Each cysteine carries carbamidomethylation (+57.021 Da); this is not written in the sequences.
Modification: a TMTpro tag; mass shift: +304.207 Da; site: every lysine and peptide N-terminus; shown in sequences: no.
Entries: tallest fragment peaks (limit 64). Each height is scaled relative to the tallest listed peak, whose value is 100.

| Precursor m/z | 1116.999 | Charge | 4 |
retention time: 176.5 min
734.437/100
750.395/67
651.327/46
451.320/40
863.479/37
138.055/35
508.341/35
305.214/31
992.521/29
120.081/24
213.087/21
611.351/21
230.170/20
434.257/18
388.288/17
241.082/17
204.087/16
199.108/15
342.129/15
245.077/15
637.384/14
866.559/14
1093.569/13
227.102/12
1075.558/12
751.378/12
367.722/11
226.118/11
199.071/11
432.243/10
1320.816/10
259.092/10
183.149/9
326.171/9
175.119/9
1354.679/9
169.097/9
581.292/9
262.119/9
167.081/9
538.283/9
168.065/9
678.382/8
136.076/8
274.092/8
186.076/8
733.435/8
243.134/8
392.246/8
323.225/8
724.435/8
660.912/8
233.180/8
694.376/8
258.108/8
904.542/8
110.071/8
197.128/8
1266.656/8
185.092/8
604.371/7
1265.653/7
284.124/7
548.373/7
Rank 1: SSGDVLETFNFLENADDS(+79.97)DEDEENDM(+15.99)IEGIPEGK, probability 0.90
Modified residues: phosphorylation on S18 and oxidation on M26 | Monoisotopic mass: 4463.9497 Da | Neutral mass: 4463.967 Da | Order not fixed by the main ion series: S2-D4, F9-N10, F11-E28, G29-I30
What each peak is: imm. F at 120.081 | int. PE-28 at 199.108 | int. PE at 227.102 | int. EE-18 at 241.082 | int. LE at 243.134 | int. DE at 245.077 | int. EE at 259.092 | int. FN at 262.119 | int. PEG at 284.124 | cleaved tag at 305.214 | y4^2 at 367.722 | b1 at 392.246 | y1 at 451.320 | y2 at 508.341 | y3 at 637.384 | b4 at 651.327 | y4 at 734.437 | b5 at 750.395 | b6 at 863.479 | y6 at 904.542 | b7 at 992.521 | b8-18 at 1075.558 | b8 at 1093.569 | b10 at 1354.679

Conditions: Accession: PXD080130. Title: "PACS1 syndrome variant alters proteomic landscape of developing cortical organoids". Sample: Homo sapiens. The sample: material: cortical organoids. The peptides come from proteins digested with trypsin. Fragmentation: HCD; instrument: Orbitrap Fusion Lumos.